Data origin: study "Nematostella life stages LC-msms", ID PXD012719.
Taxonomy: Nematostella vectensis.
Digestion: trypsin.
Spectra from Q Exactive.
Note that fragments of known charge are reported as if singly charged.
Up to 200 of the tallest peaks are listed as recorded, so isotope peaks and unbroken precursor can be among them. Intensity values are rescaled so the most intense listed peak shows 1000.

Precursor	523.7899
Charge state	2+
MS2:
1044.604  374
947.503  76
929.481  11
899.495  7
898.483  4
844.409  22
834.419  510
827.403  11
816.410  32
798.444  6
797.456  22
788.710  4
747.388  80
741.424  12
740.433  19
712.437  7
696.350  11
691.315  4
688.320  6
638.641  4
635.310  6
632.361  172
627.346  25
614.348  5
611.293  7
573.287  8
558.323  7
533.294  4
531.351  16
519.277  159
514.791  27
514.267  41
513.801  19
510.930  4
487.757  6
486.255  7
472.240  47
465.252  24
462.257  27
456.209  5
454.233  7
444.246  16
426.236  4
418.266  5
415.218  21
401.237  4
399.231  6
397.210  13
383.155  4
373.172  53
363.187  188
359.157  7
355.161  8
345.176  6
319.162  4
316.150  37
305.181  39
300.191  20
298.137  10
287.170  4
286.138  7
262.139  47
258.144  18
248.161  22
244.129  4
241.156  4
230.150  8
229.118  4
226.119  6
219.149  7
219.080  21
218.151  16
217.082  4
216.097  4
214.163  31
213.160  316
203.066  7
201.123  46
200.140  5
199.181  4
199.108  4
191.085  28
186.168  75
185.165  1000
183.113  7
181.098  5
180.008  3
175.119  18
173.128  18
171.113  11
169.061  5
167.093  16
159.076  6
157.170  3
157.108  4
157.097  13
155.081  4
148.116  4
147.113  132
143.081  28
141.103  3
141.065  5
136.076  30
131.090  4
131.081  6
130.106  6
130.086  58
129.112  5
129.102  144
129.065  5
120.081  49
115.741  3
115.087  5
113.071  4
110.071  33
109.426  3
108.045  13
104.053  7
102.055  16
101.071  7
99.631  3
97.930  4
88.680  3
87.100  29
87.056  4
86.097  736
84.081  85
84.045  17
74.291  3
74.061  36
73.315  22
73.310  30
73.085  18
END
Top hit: VLSDIGVTDK (confidence 99%)
Mods: none
Molecular formula: C45H79N11O17
Calculated mass: 1045.5655 Da
Mass error: -0.3 ppm
Explained intensity: 76%
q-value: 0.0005
Taxon: Nematostella vectensis
Observed mass: 1045.565 Da
Marked peaks: a2 (185.165), L/I immonium (86.097), y8 (834.419), b2 (213.160), y3 (363.187), y6 (632.361), y5 (519.277), y1-H2O (129.102), y1 (147.113), K-NH3 immonium (84.081), y7 (747.388), y9 (947.503), a2 iso1 (186.168), y1-NH3 (130.086), internal-SDIG (373.172), y2 (262.139), internal-LS (201.123), internal-LSD (316.150), T immonium (74.061), y8-H2O (816.410), b2 iso1 (214.163), L/I immonium iso1 (87.100), y4 (462.257), y9-H2O^2 (465.252), b4 (415.218), b3 (300.191), internal-LS-CO (173.128), internal-GVT (258.144), y4-H2O (444.246), b4-H2O (397.210), internal-GV (157.097), internal-IG (171.113), internal-LS-H2O (183.113), internal-SD (203.066), internal-DIG (286.138), y3-H2O (345.176), y1-H2O iso1 (130.106), y6-H2O (614.348), internal-DI (229.118), y1-NH3 iso1 (131.090), internal-TD (217.082), y2-H2O (244.129), y1 iso1 (148.116)